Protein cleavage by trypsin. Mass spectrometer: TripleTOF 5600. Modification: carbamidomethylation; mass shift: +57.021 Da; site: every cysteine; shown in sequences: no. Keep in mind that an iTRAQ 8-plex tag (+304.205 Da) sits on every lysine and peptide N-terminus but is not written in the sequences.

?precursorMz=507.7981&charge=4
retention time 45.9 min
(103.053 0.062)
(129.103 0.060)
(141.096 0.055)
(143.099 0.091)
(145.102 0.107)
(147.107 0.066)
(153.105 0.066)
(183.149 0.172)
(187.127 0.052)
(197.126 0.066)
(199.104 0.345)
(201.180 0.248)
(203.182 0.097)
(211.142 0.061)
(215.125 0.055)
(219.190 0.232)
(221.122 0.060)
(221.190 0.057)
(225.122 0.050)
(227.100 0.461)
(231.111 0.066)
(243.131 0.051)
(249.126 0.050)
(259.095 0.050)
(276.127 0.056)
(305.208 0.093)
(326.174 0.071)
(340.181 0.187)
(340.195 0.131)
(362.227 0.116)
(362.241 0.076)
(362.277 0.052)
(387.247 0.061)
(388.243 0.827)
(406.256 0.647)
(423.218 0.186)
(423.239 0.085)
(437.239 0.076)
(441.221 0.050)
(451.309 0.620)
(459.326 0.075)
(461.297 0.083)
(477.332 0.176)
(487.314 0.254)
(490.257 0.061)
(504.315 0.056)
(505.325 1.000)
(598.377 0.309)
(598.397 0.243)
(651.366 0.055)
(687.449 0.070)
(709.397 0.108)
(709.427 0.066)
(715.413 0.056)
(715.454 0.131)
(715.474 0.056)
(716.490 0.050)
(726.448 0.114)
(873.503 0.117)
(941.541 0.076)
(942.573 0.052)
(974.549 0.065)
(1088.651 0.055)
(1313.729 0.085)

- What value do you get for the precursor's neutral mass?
  2027.163 Da; that is (m/z − 1.00728) times 4.

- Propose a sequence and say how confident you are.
  TVPLPELTFQFK (very strong)

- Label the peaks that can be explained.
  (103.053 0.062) ?
(129.103 0.060) ?
(141.096 0.055) ?
(143.099 0.091) ?
(145.102 0.107) ?
(147.107 0.066) ?
(153.105 0.066) ?
(183.149 0.172) ?
(187.127 0.052) ?
(197.126 0.066) ?
(199.104 0.345) ?
(201.180 0.248) ?
(203.182 0.097) ?
(211.142 0.061) ?
(215.125 0.055) ?
(219.190 0.232) ?
(221.122 0.060) ?
(221.190 0.057) ?
(225.122 0.050) ?
(227.100 0.461) ?
(231.111 0.066) ?
(243.131 0.051) ?
(249.126 0.050) ?
(259.095 0.050) ?
(276.127 0.056) ?
(305.208 0.093) whole tag
(326.174 0.071) ?
(340.181 0.187) int(LPE)
(340.195 0.131) ?
(362.227 0.116) ?
(362.241 0.076) ?
(362.277 0.052) ?
(387.247 0.061) ?
(388.243 0.827) ?
(406.256 0.647) b1
(423.218 0.186) ?
(423.239 0.085) ?
(437.239 0.076) int(PLPE)
(441.221 0.050) ?
(451.309 0.620) y1
(459.326 0.075) ?
(461.297 0.083) ?
(477.332 0.176) a2
(487.314 0.254) b2-H2O
(490.257 0.061) int(LTFQ)
(504.315 0.056) ?
(505.325 1.000) b2
(598.377 0.309) y2
(598.397 0.243) ?
(651.366 0.055) int(PLPELT)
(687.449 0.070) ?
(709.397 0.108) ?
(709.427 0.066) y3-NH3
(715.413 0.056) ?
(715.454 0.131) ?
(715.474 0.056) b4
(716.490 0.050) ?
(726.448 0.114) y3
(873.503 0.117) y4
(941.541 0.076) b6
(942.573 0.052) ?
(974.549 0.065) y5
(1088.651 0.055) ?
(1313.729 0.085) y8

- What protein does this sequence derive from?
  Peptidase A1 domain-containing protein (Ahy_B06g083475, A0A444YPT7), residues 386 to 397; it is shared, with other genes numbering 1.

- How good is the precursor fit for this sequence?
  The computed m/z is 507.8052; the error is therefore -14.0 ppm.

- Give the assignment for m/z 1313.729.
  That peak, m/z 1313.729, is y8: the last 8 residues (PELTFQFK), charge 1+.